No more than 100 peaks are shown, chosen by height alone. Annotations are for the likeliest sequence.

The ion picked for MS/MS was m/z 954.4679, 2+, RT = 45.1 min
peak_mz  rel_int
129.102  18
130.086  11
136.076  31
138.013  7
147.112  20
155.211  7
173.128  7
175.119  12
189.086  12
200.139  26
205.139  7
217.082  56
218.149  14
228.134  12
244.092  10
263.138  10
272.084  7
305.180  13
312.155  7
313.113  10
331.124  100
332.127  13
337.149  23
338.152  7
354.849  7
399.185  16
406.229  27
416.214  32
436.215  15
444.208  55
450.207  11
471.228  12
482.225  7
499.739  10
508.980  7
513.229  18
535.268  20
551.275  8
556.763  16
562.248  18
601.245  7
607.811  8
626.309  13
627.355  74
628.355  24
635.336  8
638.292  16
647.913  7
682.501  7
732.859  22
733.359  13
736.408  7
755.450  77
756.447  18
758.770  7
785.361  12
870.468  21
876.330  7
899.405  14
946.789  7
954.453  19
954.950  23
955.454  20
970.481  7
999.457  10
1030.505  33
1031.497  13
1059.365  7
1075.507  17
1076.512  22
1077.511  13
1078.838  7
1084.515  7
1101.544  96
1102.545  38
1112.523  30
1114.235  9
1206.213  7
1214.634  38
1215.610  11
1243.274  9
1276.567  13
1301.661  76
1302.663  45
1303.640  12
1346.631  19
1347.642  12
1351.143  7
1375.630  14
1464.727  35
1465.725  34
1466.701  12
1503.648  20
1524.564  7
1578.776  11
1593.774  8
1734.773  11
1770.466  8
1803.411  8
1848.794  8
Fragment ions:
y1+ +R 175.119
y5+ 627.355
y6+ +K 755.450
y8+ +C(cam)D 1030.505
y9+ +A 1101.544
y9++ 551.275
y10+ +I 1214.634
y11+ +S 1301.661
y12+ +Y 1464.727
y12++ 732.859
b2+ +SE 217.082
b3+ +N 331.124
b4+ +L 444.208
y9-NH3+ 1084.515
b3-H2O+ 313.113
a2+ 189.086
a4+ 416.214
internal NL-CO 200.139
internal NL 228.134
internal EN 244.092
imm. Y 136.076
b3+ isotope 332.127
y5+ isotope 628.355
y12++ isotope 733.359
y6+ isotope 756.447
y9+ isotope 1102.545
y11+ isotope 1302.663
y12+ isotope 1465.725
Matches:
1. SENLYSIAC(cam)DKPQQVR 0.99
Modified residues: carbamidomethylation on C9 | Precursor mass error: +0.3 ppm | Explained intensity: 54% | Bond coverage: 10 of 15 | Species: Homo sapiens | Neutral mass: 1906.921 Da | Stretches of unproven order: S1-E2, C9-D10, P12-V15

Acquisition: Organism of origin: Homo sapiens. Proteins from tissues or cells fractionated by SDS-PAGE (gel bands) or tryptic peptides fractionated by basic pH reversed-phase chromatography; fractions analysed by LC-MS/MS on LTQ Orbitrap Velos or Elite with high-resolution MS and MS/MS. Conditions of this sample: clinical group: histologically normal; time: adult; material: prostate; extract: basic reversed-phase peptide fractionation; method: basic reversed-phase fractionation, LTQ Orbitrap Elite; fraction: 03. Frag. method: HCD.